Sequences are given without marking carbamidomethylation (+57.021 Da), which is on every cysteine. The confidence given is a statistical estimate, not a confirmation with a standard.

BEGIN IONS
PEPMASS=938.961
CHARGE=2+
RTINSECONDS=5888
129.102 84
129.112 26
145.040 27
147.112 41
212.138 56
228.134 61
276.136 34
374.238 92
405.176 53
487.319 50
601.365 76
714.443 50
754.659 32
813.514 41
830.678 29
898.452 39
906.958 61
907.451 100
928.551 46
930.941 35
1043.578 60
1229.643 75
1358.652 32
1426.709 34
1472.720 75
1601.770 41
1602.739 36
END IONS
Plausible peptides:
* M(+15.99)KENEWDDVININLK: 99%
Molecular formula: C81H129N21O28S | Monoisotopic mass: 1875.9037 Da | Matched intensity: 72% | Cleavages seen: 11 of 14 | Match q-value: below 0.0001 | Source protein: 3-oxoacyl-[acyl-carrier-protein] reductase (BATR1942_05750, A0ABN3Z7Z1) | Taxon: Bacillus atrophaeus | Neutral mass: 1875.907 Da | Stretches of unproven order: M1-K2, N4-E5, N13-L14
Fragment assignments: 374.238: y3 | 129.102: y1-H2O | 601.365: y5 | 1472.720: y12 | 1229.643: y10 | 228.134: internal IN | 906.958: precursor-CH4SO 2+ | 1043.578: y9 | 212.138: b2-CH4SO | 405.176: b3 | 714.443: y6 | 487.319: y4 | 928.551: y8 | 1601.770: y13 | 147.112: y1 | 813.514: y7 | 276.136: b2

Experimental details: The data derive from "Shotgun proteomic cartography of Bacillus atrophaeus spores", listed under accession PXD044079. The sample analysed here came from Bacillus atrophaeus ATCC 9372. Recorded for this sample: strain: ATCC 9372; material: spores; extract: SDS-PAGE single band, trypsin digest. Enzyme used for proteolysis: trypsin. Which instrument? Q Exactive HF.